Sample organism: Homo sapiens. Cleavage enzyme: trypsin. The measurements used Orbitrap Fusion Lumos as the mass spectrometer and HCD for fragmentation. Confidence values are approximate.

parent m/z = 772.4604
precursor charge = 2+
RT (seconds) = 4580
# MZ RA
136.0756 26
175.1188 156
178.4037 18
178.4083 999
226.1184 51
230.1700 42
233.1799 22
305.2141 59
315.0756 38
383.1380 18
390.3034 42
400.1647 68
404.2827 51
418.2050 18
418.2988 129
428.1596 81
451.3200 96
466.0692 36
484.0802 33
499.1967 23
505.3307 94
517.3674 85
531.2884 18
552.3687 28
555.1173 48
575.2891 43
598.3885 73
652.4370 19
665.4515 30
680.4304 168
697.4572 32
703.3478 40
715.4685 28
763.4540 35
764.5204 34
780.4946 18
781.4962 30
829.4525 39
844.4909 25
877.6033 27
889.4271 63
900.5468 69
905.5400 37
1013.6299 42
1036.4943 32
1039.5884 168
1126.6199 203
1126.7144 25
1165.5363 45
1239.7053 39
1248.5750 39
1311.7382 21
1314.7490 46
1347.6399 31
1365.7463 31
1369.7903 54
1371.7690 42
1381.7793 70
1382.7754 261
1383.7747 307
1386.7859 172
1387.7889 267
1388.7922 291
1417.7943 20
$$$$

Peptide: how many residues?
11 residues in total.

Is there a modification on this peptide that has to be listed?
Yes, it has a TMTpro tag on the N-terminus.

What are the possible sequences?
[+304.2071]-LSPLGQLLQDR, probability 0.99

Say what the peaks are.
  175.12 y1
  305.21 whole tag
  390.30 a1
  418.21 y3
  418.30 b1
  505.33 b2
  531.29 y4
  697.46 b4-H2O
  715.47 b4
  763.45 parent-H2O²⁺
  829.45 y7
  900.55 b6
  1013.63 b7
  1039.59 y9
  1126.62 y10
  1126.71 b8
  1369.79 b10

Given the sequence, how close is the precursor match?
The calculated m/z comes out at 772.4600, for an error of +0.5 ppm.

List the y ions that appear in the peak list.
y1, y3, y4, y7, y9 and y10.

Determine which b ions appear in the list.
b1, b2, b4, b6, b7, b8 and b10.